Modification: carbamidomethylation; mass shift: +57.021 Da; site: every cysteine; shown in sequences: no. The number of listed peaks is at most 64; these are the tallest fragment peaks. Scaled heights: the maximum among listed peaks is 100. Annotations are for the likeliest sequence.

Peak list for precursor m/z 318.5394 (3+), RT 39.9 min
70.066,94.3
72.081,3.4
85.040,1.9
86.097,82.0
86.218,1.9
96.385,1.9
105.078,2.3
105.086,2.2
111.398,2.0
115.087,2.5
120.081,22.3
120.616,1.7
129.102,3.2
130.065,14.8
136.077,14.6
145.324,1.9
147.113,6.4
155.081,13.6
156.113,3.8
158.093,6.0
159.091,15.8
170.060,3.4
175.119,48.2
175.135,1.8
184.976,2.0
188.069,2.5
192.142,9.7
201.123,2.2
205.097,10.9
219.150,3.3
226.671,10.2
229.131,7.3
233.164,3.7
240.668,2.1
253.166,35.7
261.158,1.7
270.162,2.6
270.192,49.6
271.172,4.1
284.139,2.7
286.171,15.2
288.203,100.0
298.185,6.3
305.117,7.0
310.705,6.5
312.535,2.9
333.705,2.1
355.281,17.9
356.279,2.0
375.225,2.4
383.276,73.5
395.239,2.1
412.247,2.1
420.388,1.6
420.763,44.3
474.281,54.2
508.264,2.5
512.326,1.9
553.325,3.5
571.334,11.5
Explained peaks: 288.203: y2+, 70.066: immonium P, 86.097: immonium L/I, 383.276: b3+, 474.281: y3+, 270.192: b2+, 175.119: y1+, 420.763: y6++, 253.166: b2-NH3+, 355.281: a3+, 159.091: immonium W, 286.171: y4++, 571.334: y4+, 192.142: b3++, 229.131: y3-NH3++, 158.093: y1-NH3+, 553.325: y4-H2O+, 312.535: p-H2O+++, 284.139: internal PW, 412.247: y6-NH3++, 333.705: b5++, 240.668: b4++
Peptide call: IRLPWIR, 0.99
Molecular formula: C46H76N14O8
Calculated monoisotopic mass: 952.5971 Da
Mass error: -0.7 ppm
Matched intensity: 79%
Protein's organism: Psylliodes chrysocephalus
Measured neutral mass: 952.596 Da
Residues the ladder does not order: none

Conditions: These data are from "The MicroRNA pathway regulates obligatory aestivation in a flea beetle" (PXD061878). The biological source of the sample is Psylliodes chrysocephalus. Conditions of this sample: material: whole body, adult females (pool of 4). Proteolysis was carried out with trypsin. Recorded with HCD fragmentation (instrument: Q Exactive).